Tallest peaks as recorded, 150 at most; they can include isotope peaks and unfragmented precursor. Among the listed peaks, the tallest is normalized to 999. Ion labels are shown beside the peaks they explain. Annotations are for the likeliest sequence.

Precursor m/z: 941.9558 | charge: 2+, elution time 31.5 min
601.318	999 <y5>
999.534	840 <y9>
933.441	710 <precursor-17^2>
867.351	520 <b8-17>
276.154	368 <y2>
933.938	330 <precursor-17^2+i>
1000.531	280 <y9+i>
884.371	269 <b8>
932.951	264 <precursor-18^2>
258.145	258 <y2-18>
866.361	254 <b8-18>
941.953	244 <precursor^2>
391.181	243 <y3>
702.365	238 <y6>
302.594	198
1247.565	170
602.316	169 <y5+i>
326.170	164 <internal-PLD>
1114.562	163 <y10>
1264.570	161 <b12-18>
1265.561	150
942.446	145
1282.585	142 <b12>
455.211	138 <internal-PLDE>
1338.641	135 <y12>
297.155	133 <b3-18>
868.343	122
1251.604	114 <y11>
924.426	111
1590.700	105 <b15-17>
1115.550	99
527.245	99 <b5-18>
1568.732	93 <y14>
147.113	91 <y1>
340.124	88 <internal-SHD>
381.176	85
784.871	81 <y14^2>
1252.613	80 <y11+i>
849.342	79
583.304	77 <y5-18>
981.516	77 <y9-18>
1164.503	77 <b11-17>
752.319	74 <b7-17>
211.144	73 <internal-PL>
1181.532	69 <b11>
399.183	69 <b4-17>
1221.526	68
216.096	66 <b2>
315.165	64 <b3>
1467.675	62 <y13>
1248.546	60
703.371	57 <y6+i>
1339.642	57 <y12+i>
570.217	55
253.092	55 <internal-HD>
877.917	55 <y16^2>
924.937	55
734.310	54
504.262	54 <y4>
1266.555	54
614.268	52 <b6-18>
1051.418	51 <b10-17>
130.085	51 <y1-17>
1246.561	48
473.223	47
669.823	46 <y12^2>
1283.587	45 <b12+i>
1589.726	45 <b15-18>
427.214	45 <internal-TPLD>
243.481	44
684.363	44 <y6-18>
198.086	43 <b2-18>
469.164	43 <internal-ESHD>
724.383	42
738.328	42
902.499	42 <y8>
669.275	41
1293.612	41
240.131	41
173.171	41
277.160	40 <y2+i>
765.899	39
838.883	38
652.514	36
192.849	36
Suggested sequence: QSVTESHDPSLTPLDEK
How sure: confident, 99%
Modified residues: none
Monoisotopic mass: 1881.8956 Da
Mass error: +0.8 ppm
Matched intensity: 82%
Backbone bonds with an ion: 15 of 16
Protein: Nephrocystin 3-like N-terminal domain-containing protein (ASPBRDRAFT_211648, A0A1L9U3L0)

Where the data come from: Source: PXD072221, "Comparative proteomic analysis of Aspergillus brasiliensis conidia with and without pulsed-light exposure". Sampled organism(s): Aspergillus brasiliensis CBS 101740. Sample conditions: strain: CBS 101740; material: conidia; treatment: untreated control; dose: 0 J/cm2. The protein sample was treated with trypsin for digestion. Instrument used: Q Exactive HF.